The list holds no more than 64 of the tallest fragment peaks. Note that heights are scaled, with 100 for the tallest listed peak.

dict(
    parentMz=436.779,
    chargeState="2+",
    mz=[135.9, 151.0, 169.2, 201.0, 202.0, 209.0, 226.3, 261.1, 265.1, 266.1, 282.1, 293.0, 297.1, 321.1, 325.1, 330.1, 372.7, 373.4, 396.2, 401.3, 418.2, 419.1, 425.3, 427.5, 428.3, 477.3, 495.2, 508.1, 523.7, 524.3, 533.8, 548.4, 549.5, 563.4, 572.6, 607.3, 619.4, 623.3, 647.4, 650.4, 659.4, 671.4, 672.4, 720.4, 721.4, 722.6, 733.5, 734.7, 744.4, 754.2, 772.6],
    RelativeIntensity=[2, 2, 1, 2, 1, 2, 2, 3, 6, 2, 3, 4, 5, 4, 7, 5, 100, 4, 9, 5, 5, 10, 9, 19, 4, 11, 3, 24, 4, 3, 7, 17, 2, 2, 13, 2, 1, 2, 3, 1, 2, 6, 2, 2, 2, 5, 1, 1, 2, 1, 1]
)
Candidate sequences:
  AGPVAVQVK[+4.0251] - very high
Elemental formula: C39H65[2H]4N11O11; Theoretical neutral mass: 871.5429 Da; Cleavages seen: 8 of 8; Protein: Treacle protein (TCOF1, Q13428); Position in protein: 592-600; Taxon: Homo sapiens; Precursor neutral mass: 871.543 Da; Order taken from the database: none
Fragment matches:
151.0  y1+
297.1  a4+
325.1  b4+
372.7  y7++
396.2  b5+
401.3  y8++
427.5  precursor-H2O++
477.3  y4+
495.2  b6+
548.4  y5+
549.5  y5+ isotope
623.3  b7+
647.4  y6+

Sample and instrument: The biological source of the sample is Homo sapiens. The sample: strain: Flp-In T-REx 293; material: cells; time: 3 h induction. Peptides were generated by digestion with trypsin. These spectra were measured on LTQ Orbitrap Elite. The fragment scans are low resolution (about ±0.5 m/z).